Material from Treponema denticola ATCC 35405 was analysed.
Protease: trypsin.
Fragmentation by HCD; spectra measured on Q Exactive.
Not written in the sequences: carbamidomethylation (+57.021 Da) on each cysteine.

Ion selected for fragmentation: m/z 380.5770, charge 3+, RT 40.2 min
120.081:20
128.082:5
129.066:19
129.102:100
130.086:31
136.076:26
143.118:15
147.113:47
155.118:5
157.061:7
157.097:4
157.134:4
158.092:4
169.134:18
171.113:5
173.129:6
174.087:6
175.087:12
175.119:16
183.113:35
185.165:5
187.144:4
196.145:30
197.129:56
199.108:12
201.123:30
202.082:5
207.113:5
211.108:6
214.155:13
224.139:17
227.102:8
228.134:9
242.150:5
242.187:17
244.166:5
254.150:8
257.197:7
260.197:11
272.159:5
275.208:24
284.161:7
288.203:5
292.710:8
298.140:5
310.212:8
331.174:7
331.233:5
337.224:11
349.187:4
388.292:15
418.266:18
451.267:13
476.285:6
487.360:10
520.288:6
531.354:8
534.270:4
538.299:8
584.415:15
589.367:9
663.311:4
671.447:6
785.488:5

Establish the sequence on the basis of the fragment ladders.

Precursor m/z 380.5770 at 3+ works out to 1138.709 Da neutral mass.

y series from the C-terminal end, starting value H2O + H+ (19.018):
y1 147.113: +128.095 = K
y2 275.208: +128.095 = K
y3 388.292: +113.084 = L/I
y4 487.360: +99.068 = V
y5 584.415: +97.055 = P
y6 671.447: +87.032 = S
y7 785.488: +114.041 = N
Difference between MH+ and the last y ion: 354.23 = a gap of unknown composition

Reading, N- to C-terminus: <gap 354.23>NSPVLKK (unresolved stretches are given as masses). L is written for L/I.

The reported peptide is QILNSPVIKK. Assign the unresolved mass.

354.23 = QIL (calculated 354.227)
Whole peptide: calculated 1138.707 Da, measured 1138.709.

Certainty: very strong
Explained peaks: 129.102 [y1-18] | 147.113 [y1] | 130.086 [y1-17] | 275.208 [y2] | 224.139 [b2-18] | 388.292 [y3] | 584.415 [y5] | 214.155 [a2] | 451.267 [b4-18] | 337.224 [b3-18] | 487.360 [y4] | 538.299 [b5-18] | 292.710 [y5^2] | 310.212 [PVI internal] | 284.161 [SPV internal] | 257.197 [y2-18] | 671.447 [y6] | 242.150 [b2] | 785.488 [y7]